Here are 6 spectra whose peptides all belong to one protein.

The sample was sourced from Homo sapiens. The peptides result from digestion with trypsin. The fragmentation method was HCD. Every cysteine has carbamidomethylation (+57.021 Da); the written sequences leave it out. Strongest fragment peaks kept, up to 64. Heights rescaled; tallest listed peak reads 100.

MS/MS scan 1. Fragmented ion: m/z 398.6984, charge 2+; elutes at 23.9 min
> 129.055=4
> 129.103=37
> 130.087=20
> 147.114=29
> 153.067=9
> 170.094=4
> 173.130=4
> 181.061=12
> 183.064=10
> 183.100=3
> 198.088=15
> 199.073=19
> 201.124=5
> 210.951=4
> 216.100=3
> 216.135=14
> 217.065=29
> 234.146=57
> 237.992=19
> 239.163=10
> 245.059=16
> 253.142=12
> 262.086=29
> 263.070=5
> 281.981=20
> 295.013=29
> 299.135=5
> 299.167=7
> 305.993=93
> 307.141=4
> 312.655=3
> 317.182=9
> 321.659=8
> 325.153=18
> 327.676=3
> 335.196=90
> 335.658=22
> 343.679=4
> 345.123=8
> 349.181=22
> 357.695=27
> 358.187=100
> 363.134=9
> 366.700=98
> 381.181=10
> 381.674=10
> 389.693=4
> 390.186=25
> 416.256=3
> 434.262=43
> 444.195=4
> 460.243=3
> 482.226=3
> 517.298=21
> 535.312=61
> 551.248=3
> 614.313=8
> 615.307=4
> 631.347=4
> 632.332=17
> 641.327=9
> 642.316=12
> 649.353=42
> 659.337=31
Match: M[Oxidation]NTVTSK (prob. 99%)
Interpreted peaks: 147.114 (y1) | 234.146 (y2) | 335.196 (y3) | 434.262 (y4) | 535.312 (y5) | 649.353 (y6) | 262.086 (b2) | 363.134 (b3) | 129.103 (y1-H2O) | 130.087 (y1-NH3) | 216.135 (y2-H2O) | 317.182 (y3-H2O) | 416.256 (y4-H2O) | 517.298 (y5-H2O) | 631.347 (y6-H2O) | 632.332 (y6-NH3) | 198.088 (b2-CH4SO) | 245.059 (b2-NH3) | 299.135 (b3-CH4SO) | 345.123 (b3-H2O) | 444.195 (b4-H2O) | 366.700 (precursor-CH4SO(2+)) | 389.693 (precursor-H2O(2+)) | 390.186 (precursor-NH3(2+))

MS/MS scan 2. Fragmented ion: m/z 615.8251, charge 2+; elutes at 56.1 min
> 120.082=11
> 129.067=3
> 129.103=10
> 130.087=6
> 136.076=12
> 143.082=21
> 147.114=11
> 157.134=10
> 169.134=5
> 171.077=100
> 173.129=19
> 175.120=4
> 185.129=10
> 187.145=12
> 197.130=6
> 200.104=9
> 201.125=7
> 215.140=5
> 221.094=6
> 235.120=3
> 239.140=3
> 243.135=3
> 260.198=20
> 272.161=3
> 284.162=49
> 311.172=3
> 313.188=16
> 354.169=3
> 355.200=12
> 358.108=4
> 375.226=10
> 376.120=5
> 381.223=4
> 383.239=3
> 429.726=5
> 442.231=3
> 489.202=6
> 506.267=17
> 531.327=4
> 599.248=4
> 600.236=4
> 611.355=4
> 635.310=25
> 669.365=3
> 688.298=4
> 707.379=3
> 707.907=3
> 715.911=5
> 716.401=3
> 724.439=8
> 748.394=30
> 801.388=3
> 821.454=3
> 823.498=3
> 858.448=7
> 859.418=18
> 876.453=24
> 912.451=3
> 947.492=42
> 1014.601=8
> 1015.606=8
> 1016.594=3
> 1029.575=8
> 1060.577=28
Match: [Acetyl]-QLAQIEMDLK (prob. 99%)
Interpreted peaks: 147.114 (y1) | 260.198 (y2) | 375.226 (y3) | 506.267 (y4) | 635.310 (y5) | 748.394 (y6) | 876.453 (y7) | 947.492 (y8) | 1060.577 (y9) | 171.077 (b1) | 284.162 (b2) | 355.200 (b3) | 129.103 (y1-H2O) | 130.087 (y1-NH3) | 858.448 (y7-H2O) | 429.726 (y7-H2O(2+)) | 707.379 (b6-H2O) | 143.082 (a1) | 157.134 (int. LA-CO) | 185.129 (int. LA) | 200.104 (int. AQ) | 215.140 (int. IE-CO) | 243.135 (int. IE) | 313.188 (int. LAQ) | 358.108 (int. EMD-H2O) | 376.120 (int. EMD) | 442.231 (int. AQIE) | 489.202 (int. IEMD)

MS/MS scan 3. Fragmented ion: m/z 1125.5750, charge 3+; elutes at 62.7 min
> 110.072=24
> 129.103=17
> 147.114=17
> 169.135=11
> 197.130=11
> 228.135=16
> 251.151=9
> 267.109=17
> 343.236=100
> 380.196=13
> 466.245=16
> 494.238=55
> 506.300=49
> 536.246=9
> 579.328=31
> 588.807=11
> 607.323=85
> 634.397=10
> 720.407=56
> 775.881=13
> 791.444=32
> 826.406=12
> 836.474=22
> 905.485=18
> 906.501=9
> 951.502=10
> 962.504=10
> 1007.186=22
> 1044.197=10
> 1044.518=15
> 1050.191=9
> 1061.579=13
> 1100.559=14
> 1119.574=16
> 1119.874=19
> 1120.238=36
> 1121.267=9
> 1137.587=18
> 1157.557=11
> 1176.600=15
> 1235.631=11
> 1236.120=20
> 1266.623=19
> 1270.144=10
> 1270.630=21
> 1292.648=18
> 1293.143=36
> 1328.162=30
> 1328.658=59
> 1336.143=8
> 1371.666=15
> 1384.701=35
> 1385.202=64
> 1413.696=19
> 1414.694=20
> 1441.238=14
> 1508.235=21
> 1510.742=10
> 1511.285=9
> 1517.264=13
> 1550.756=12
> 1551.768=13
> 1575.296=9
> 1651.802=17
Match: VQEHLLANGVDLTSFVTHFEWDMAKYPVK (prob. 99%)
Interpreted peaks: 147.114 (y1) | 343.236 (y3) | 506.300 (y4) | 634.397 (y5) | 836.474 (y7) | 951.502 (y8) | 1137.587 (y9) | 1266.623 (y10) | 1413.696 (y11) | 1550.756 (y12) | 775.881 (y12(2+)) | 1651.802 (y13) | 826.406 (y13(2+)) | 1292.648 (y22(2+)) | 1328.162 (y23(2+)) | 1384.701 (y24(2+)) | 1441.238 (y25(2+)) | 228.135 (b2) | 494.238 (b4) | 607.323 (b5) | 720.407 (b6) | 791.444 (b7) | 905.485 (b8) | 962.504 (b9) | 1061.579 (b10) | 1176.600 (b11) | 588.807 (b11(2+)) | 1119.574 (b20(2+)) | 129.103 (y1-H2O) | 1508.235 (b26-NH3(2+)) | 466.245 (a4) | 579.328 (a5) | 169.135 (int. PV-CO) | 197.130 (int. PV) | 251.151 (int. HL) | 267.109 (int. EH) | 380.196 (int. EHL) | 110.072 (immonium H) | 1293.143 (y22(2+) 13C) | 1328.658 (y23(2+) 13C) | 1385.202 (y24(2+) 13C) | 1414.694 (y11 13C) | 1551.768 (y12 13C)

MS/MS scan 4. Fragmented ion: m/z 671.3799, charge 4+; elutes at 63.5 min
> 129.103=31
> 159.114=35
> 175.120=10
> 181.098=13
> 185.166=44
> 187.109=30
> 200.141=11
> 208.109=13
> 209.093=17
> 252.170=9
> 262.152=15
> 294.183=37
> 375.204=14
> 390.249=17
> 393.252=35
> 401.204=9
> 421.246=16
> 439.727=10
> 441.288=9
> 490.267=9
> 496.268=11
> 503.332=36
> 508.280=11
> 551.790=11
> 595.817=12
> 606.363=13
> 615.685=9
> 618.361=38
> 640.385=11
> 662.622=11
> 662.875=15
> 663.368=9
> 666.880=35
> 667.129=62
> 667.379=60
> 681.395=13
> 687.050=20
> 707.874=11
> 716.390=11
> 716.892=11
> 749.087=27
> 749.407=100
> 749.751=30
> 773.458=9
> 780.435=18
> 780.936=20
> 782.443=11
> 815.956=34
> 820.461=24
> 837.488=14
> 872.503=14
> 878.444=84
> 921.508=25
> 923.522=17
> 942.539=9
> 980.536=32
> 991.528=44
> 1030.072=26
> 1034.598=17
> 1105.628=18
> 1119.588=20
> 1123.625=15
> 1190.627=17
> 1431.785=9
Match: QPLVSVVDTIAKQLAQIEMDLKSR (prob. 99%)
Interpreted peaks: 175.120 (y1) | 262.152 (y2) | 390.249 (y3) | 503.332 (y4) | 252.170 (y4(2+)) | 618.361 (y5) | 749.407 (y6) | 375.204 (y6(2+)) | 878.444 (y7) | 439.727 (y7(2+)) | 991.528 (y8) | 496.268 (y8(2+)) | 1119.588 (y9) | 1190.627 (y10) | 595.817 (y10(2+)) | 1431.785 (y12) | 716.390 (y12(2+)) | 780.435 (y13(2+)) | 815.956 (y14(2+)) | 872.503 (y15(2+)) | 615.685 (y16(3+)) | 980.536 (y17(2+)) | 1030.072 (y18(2+)) | 687.050 (y18(3+)) | 749.087 (y20(3+)) | 551.790 (y9-NH3(2+)) | 707.874 (y12-NH3(2+)) | 208.109 (b2-H2O) | 209.093 (b2-NH3) | 421.246 (b4-NH3) | 508.280 (b5-NH3) | 606.363 (b6-H2O) | 820.461 (b8-H2O) | 921.508 (b9-H2O) | 1034.598 (b10-H2O) | 1105.628 (b11-H2O) | 681.395 (b13-H2O(2+)) | 773.458 (b15-H2O(2+)) | 837.488 (b16-H2O(2+)) | 666.880 (precursor-H2O(4+)) | 667.129 (precursor-NH3(4+)) | 159.114 (int. VS-CO) | 187.109 (int. VS) | 200.141 (int. AK) | 401.204 (int. SVVD) | 441.288 (int. IAKQ) | 667.379 (precursor-NH3(4+) 13C) | 716.892 (y12(2+) 13C) | 780.936 (y13(2+) 13C)

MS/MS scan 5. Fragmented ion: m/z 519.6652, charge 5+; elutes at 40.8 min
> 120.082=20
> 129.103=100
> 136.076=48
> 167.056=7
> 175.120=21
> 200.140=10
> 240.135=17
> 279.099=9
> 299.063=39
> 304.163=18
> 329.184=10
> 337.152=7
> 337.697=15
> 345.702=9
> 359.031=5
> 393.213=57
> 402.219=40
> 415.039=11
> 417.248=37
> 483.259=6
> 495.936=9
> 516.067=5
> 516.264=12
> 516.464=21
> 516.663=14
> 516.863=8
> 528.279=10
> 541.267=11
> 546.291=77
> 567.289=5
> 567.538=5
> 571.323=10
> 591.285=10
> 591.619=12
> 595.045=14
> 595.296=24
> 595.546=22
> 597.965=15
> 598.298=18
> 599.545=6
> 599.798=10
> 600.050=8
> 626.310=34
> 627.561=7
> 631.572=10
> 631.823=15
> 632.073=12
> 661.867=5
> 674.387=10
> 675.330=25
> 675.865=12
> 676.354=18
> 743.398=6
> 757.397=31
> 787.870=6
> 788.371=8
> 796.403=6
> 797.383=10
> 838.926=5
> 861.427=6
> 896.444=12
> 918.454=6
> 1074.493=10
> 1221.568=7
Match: AKENKFTVREFYYDEKEIER (prob. 99%)
Interpreted peaks: 175.120 (y1) | 304.163 (y2) | 417.248 (y3) | 546.291 (y4) | 674.387 (y5) | 337.697 (y5(2+)) | 402.219 (y6(2+)) | 918.454 (y7) | 541.267 (y8(2+)) | 626.310 (y14(3+)) | 675.330 (y15(3+)) | 200.140 (b2) | 329.184 (b3) | 571.323 (b5) | 240.135 (b6(3+)) | 675.865 (b11(2+)) | 757.397 (b12(2+)) | 838.926 (b13(2+)) | 896.444 (b14(2+)) | 597.965 (b14(3+)) | 528.279 (y4-H2O) | 393.213 (y6-H2O(2+)) | 516.067 (precursor-H2O(5+)) | 516.264 (precursor-NH3(5+)) | 279.099 (int. YD) | 120.082 (immonium F) | 136.076 (immonium Y) | 516.464 (precursor-NH3(5+) 13C) | 516.663 (precursor-NH3(5+) 13C2) | 516.863 (precursor-NH3(5+) 13C3) | 598.298 (b14(3+) 13C)

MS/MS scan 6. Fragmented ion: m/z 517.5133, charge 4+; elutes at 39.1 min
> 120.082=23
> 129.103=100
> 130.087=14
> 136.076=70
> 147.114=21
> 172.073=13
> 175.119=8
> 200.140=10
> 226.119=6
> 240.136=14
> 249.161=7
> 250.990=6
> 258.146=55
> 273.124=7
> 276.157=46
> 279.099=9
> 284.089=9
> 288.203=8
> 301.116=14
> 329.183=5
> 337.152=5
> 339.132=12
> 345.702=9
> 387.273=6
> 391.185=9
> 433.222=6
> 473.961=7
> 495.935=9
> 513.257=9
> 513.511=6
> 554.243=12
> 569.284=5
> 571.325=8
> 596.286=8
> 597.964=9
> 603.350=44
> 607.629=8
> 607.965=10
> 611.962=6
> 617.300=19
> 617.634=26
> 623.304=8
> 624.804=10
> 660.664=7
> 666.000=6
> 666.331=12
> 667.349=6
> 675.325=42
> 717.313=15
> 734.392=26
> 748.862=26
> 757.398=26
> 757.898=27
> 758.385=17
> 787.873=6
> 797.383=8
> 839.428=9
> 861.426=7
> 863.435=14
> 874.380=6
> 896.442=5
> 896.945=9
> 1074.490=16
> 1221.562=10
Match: AKENKFTVREFYYDEK (prob. 99%)
Interpreted peaks: 147.114 (y1) | 276.157 (y2) | 391.185 (y3) | 554.243 (y4) | 717.313 (y5) | 624.804 (y9(2+)) | 675.325 (y10(2+)) | 748.862 (y11(2+)) | 623.304 (y14(3+)) | 666.000 (y15(3+)) | 200.140 (b2) | 329.183 (b3) | 571.325 (b5) | 240.136 (b6(3+)) | 757.398 (b12(2+)) | 896.442 (b14(2+)) | 597.964 (b14(3+)) | 129.103 (y1-H2O) | 130.087 (y1-NH3) | 258.146 (y2-H2O) | 667.349 (b11-NH3(2+)) | 513.257 (precursor-NH3(4+)) | 279.099 (int. YD) | 433.222 (int. REF) | 596.286 (int. REFY) | 120.082 (immonium F) | 136.076 (immonium Y) | 513.511 (precursor-NH3(4+) 13C) | 666.331 (y15(3+) 13C) | 757.898 (b12(2+) 13C) | 896.945 (b14(2+) 13C)
Probably mixed in: GNEMSEVLR, 2+, precursor 517.75. Ions: 172.073 (b2) | 175.119 (y1) | 288.203 (y2) | 301.116 (b3) | 387.273 (y3) | 603.350 (y5) | 734.392 (y6) | 863.435 (y7)

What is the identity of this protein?
V-type proton ATPase subunit C 2 (ATP6V1C2, Q8NEY4).

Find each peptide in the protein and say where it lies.
MNTVTSK (22-28), VQEHLLANGVDLTSFVTHFEWDMAKYPVK (86-114), QPLVSVVDTIAKQLAQIEMDLKSR (115-138), QLAQIEMDLK (127-136), AKENKFTVREFYYDEK (240-255), AKENKFTVREFYYDEKEIER (240-259).

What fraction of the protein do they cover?
Coverage by residue: 80 of 427 (19%).